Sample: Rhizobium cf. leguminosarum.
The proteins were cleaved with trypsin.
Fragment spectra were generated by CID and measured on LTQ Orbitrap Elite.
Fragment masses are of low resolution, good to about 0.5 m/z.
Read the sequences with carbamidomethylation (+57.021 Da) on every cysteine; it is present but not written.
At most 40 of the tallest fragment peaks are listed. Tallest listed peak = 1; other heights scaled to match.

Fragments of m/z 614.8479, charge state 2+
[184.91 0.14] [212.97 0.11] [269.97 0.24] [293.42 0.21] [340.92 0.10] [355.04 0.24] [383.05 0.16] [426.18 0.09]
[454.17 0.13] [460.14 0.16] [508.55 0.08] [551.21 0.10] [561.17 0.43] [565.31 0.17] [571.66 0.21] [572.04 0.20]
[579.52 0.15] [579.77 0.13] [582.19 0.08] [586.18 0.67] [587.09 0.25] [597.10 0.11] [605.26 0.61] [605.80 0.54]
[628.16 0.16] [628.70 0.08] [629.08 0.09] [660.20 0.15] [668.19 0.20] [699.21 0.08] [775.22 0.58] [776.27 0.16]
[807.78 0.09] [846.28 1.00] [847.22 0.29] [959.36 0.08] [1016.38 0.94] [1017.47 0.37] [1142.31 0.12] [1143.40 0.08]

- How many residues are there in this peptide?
  12 residues in total.

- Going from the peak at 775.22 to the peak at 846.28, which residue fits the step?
  The gap amounts to 71.06; the matching residue is alanine (A) at residue mass 71.04.

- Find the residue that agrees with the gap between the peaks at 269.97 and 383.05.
  Gap 113.08: leucine or isoleucine (L/I), residue mass 113.08.

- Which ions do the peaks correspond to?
  460.14 y4, 561.17 y5 +T, 660.20 y6 +V, 775.22 y7 +D, 846.28 y8 +A, 959.36 y9 +L, 1016.38 y10 +G, 508.55 y10^2, 565.31 y11^2 +I, 212.97 b2 +VI, 269.97 b3 +G, 383.05 b4 +L, 454.17 b5 +A, 668.19 b7 +DV, 551.21 b6-H2O, 184.91 a2, 355.04 a4, 426.18 a5, 605.80 precursor-H2O^2, 776.27 y7 isotope, 847.22 y8 isotope, 1017.47 y10 isotope

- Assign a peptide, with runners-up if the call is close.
  VIGLADVTDVAR (prob. 99%)

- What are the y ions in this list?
  y4, y5, y6, y7, y8, y9, y10 and y11.